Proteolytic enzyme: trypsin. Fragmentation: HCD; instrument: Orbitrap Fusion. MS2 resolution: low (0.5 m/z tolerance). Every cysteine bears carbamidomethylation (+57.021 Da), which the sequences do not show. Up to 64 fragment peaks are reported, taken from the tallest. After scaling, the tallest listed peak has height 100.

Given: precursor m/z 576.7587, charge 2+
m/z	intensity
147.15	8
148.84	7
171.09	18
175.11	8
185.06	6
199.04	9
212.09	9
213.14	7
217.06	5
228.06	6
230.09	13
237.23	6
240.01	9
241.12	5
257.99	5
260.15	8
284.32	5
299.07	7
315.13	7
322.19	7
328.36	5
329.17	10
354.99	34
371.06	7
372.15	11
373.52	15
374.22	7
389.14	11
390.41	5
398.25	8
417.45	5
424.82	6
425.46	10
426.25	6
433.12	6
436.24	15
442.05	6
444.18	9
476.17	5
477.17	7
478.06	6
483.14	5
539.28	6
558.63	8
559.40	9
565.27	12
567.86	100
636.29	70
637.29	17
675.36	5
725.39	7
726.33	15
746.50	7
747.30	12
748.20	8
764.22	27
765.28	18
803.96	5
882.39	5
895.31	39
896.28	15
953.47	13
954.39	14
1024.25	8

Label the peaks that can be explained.
y1 at 175.11, a2 at 230.09, b2-H2O at 240.01, b2 at 257.99, y2 at 322.19, b3-H2O at 371.06, b3-NH3 at 372.15, b3 at 389.14, y3 at 436.24, y4 at 565.27, precursor-H2O²⁺ at 567.86, y5 at 636.29, y5 13C at 637.29, y6-NH3 at 747.30, y6 at 764.22, y7 at 895.31, y7 13C at 896.28

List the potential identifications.
* QEMQAENFR: firm

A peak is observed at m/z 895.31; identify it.
At m/z 895.31 the ion is y7, which denotes the last 7 residues (MQAENFR), charge 1+.